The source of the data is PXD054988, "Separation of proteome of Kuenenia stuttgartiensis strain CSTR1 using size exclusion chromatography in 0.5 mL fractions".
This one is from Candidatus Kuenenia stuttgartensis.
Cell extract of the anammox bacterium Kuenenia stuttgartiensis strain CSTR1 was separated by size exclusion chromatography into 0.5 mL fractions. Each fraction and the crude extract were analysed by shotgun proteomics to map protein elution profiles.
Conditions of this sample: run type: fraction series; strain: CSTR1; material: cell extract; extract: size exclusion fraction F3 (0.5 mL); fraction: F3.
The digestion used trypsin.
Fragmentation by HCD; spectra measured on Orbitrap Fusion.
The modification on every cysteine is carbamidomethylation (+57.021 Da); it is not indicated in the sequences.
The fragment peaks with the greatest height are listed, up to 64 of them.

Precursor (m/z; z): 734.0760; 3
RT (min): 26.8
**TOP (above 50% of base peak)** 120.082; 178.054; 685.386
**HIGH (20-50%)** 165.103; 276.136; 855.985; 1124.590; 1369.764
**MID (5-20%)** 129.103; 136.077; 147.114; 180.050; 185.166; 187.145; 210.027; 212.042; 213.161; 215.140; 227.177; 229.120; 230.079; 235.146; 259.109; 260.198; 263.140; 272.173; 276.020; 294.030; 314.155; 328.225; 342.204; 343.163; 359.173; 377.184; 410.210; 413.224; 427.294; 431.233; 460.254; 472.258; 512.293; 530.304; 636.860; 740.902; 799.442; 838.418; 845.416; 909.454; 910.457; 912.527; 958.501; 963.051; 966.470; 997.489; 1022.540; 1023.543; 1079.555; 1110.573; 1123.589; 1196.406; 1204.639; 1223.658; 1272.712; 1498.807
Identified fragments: immonium F 120.082 | y1-H2O 129.103 | y1 147.114 | int IV-CO 185.166 | y3^2 187.145 | int IV 213.161 | int TI 215.140 | int II 227.177 | int VE 229.120 | b2-NH3 259.109 | y2 260.198 | b2 276.136 | int TII 328.225 | int IVE 342.204 | b3-H2O 359.173 | b3 377.184 | int TIIV 427.294 | b4-H2O 472.258 | y11^2 636.860 | y12^2 685.386 | y14^2 799.442 | y15^2 855.985 | y16^2 912.527 | y17^2 963.051 | y11 1272.712 | y12 1369.764
Match: FQTIIVEPPSKEETVEILK
Estimated probability: 99%
Mods: none; Molecular formula: C101H166N22O32; Error: +1.1 ppm; Explained intensity: 52%; Bonds covered: 9 of 18; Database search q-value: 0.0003; Precursor neutral mass: 2199.206 Da; Order not shown by the fragments: F1-Q2, V6-E7, P9-E16
Likely co-fragmented peptide: YVFVIDENNVVR/2 at m/z 733.89, with b2 263.140 | b3 410.210 | y7 845.416 | y8 958.501 | y10 1204.639